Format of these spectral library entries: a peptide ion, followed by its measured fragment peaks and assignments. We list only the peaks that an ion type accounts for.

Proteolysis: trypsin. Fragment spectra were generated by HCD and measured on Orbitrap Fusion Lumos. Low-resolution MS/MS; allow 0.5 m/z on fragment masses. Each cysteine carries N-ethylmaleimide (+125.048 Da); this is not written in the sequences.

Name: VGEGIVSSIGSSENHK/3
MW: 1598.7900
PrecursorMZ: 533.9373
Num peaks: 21
147.10 6 y1
157.10 17 b2
286.21 9 b3
379.65 9 y7^2
398.11 8 y3
419.95 11 y12^3
436.23 21 y8^2
456.21 10 b5
523.08 25 y10^2
572.76 41 y11^2
614.05 9 y5
629.08 8 y12^2
657.69 38 y13^2
701.17 11 y6
713.49 6 y14-H2O^2
722.25 27 y14^2
750.81 100 y15^2
758.26 75 y7
871.26 14 y8
958.26 12 y9
1144.62 18 y11
ID confidence: confident, 99%

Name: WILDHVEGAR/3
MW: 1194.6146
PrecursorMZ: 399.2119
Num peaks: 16
159.01 42 imm W
175.13 8 y1
229.13 7 y2-NH3
266.16 6 y5^2
272.14 38 a2
286.08 15 y3-NH3
300.16 14 b2
303.15 21 y3
334.68 50 y6^2
392.23 52 y7^2
432.02 46 y4
448.74 100 y8^2
505.24 92 y9^2
531.13 33 y5
668.09 14 y6
783.34 30 y7
ID confidence: confident, 99%